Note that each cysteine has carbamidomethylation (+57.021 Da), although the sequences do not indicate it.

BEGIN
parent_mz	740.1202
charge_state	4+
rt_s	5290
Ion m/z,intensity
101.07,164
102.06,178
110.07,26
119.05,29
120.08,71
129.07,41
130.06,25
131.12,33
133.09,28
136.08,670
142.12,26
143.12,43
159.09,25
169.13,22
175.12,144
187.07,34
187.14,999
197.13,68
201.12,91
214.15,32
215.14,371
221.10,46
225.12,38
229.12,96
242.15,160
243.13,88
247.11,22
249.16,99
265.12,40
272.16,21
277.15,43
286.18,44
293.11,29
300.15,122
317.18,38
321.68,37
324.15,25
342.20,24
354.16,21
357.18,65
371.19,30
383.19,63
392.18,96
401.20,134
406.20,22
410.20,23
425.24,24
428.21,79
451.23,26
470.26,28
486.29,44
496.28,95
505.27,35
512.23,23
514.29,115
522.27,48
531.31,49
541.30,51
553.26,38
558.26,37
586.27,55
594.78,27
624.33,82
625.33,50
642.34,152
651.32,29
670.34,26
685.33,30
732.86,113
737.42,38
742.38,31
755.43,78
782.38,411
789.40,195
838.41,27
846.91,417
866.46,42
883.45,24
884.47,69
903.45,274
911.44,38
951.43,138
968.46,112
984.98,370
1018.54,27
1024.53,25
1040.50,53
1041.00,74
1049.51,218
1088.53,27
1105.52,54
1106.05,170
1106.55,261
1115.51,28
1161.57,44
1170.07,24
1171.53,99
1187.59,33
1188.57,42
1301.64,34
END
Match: not identified
Measured neutral mass: 2956.452 Da

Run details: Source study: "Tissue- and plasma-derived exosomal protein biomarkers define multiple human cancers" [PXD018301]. Organisms in this study: Homo sapiens and Mus musculus. Conditions of this sample: strain: 4T1 (breast cancer cell line); material: exosomes from cell culture supernatant; extract: sequential ultracentrifugation, tryptic digest. For digestion, trypsin was used. Method used for fragmentation: HCD.